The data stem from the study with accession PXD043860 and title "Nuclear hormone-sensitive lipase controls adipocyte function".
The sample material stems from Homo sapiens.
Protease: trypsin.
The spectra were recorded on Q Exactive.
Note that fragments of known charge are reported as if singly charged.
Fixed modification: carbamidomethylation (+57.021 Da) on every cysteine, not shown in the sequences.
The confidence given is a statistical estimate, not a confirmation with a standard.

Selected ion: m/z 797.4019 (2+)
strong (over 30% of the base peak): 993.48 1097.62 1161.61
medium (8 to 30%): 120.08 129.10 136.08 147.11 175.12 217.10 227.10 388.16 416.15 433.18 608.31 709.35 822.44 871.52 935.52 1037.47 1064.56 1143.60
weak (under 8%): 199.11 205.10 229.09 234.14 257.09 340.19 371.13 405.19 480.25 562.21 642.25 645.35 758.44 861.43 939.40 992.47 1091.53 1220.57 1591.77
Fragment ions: [(120.08, "immonium F"), (129.10, "y(1)-H2O"), (147.11, "y(1)"), (199.11, "internal PE-CO"), (205.10, "b(2)"), (227.10, "internal PE"), (229.09, "internal GGN"), (234.14, "y(2)"), (340.19, "internal PEL"), (405.19, "a(5)"), (416.15, "b(5)-NH3"), (433.18, "b(5)"), (480.25, "y(4)"), (608.31, "y(5)"), (642.25, "b(7)-NH3"), (645.35, "y(6)-CH4SO"), (709.35, "y(6)"), (758.44, "y(7)-CH4SO"), (822.44, "y(7)"), (871.52, "y(8)-CH4SO"), (935.52, "y(8)"), (1064.56, "y(9)"), (1097.62, "y(10)-CH4SO"), (1143.60, "y(10)-H2O"), (1161.61, "y(10)")]
ID: FGGGNPELLTQM[Oxidation]VSK
P(correct): 99%
Precursor mass error: +1.5 ppm; Intensity explained: 73%; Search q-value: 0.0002; From protein: Trifunctional enzyme subunit alpha, mitochondrial (HADHA, P40939); Position in protein: 611-625; Organism: Homo sapiens; Order not shown by the fragments: F1-G2, G3-N5, M12-V13